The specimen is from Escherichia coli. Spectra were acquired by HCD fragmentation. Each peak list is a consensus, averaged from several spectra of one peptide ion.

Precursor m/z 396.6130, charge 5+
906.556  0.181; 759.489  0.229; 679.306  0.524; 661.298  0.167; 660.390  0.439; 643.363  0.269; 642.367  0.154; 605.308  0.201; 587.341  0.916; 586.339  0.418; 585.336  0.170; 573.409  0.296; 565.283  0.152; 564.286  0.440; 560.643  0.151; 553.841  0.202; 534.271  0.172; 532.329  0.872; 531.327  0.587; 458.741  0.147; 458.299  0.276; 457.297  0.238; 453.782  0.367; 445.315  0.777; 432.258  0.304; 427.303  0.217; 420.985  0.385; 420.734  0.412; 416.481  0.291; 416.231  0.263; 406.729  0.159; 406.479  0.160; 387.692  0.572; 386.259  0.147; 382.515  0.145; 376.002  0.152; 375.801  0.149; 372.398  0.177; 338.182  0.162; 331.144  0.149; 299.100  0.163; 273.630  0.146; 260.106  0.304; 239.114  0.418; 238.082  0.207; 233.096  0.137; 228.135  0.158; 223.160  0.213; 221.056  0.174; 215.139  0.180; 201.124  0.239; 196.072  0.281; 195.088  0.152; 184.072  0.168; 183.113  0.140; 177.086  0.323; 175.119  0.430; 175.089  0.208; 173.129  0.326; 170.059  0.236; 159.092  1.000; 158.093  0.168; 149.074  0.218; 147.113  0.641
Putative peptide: NNAGGHANHSLFWKGLKK
Certainty: 0.90
Other possibilities: -
PTMs: none
Molecular formula: C89H135N29O23
Monoisotopic mass: 1978.0286 Da
Bonds covered: 7 of 17
Protein match: Superoxide dismutase [Mn] (sodA, P00448)
Location: 74-91
Residues the ladder does not order: N1-A3, G4-H9, S10-L11, G15-K17
What each peak is: y1 at 147.113, y4 at 445.315, y4^2+ at 223.160, y5 at 573.409, y6 at 759.489, y7 at 906.556, y7^2+ at 453.782, y9^2+ at 553.841, y15^3+ at 560.643, y4-H2O at 427.303, int(HSL) at 338.182, int(SLFW) at 534.271, Imm-W at 159.092